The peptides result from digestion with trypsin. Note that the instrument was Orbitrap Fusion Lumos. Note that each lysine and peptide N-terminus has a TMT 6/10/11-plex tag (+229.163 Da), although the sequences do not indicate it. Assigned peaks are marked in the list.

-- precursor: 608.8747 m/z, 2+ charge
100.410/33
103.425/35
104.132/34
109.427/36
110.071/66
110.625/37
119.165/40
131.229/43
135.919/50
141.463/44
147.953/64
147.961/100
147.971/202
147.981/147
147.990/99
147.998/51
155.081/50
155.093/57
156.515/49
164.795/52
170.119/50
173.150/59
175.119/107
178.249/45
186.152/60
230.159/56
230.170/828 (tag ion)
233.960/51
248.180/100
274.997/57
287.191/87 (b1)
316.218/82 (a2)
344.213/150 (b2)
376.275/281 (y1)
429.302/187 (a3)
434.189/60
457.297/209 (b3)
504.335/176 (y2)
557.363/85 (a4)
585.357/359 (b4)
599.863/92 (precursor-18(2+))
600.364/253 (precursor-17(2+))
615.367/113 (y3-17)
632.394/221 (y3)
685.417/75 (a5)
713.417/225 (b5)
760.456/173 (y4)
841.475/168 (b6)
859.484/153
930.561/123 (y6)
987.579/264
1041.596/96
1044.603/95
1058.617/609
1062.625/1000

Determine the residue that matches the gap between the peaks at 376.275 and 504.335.
Gap: 128.060 | Match: glutamine (Q) | Residue mass: 128.059

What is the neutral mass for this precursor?
It comes to 1215.735 Da, via (m/z − 1.00728) × 2.

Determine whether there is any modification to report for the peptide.
Nope.

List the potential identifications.
GGLQQQK
How sure: 99%

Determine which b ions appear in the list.
b1, b2, b3, b4, b5 and b6.